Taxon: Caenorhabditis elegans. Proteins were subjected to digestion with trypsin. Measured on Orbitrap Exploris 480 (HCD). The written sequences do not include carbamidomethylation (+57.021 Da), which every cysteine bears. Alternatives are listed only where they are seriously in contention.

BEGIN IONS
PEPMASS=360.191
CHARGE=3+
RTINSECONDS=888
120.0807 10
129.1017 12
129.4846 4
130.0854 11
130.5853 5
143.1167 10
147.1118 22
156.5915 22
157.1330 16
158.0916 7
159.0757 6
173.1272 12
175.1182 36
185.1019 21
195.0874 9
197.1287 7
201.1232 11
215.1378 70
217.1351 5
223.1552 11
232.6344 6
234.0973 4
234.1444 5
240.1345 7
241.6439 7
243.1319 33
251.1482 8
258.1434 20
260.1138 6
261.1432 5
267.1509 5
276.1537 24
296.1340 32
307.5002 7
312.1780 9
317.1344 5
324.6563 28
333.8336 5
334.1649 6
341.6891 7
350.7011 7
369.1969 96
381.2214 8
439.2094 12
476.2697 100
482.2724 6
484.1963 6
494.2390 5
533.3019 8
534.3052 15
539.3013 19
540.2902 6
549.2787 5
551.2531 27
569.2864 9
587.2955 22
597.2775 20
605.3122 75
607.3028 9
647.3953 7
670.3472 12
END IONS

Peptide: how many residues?
It contains 10 residues.

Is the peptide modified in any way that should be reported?
No.

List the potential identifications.
* GTHIMGIGHR - 99%

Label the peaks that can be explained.
y1 (175.1182), y2 (312.1780), y2++ (156.5915), y3 (369.1969), y3++ (185.1019), y4++ (241.6439), y5 (539.3013), y6 (670.3472), y8+++ (307.5002), b2 (159.0757), b3 (296.1340), b6 (597.2775), y1-NH3 (158.0916), a6 (569.2864), int. HIMG (439.2094)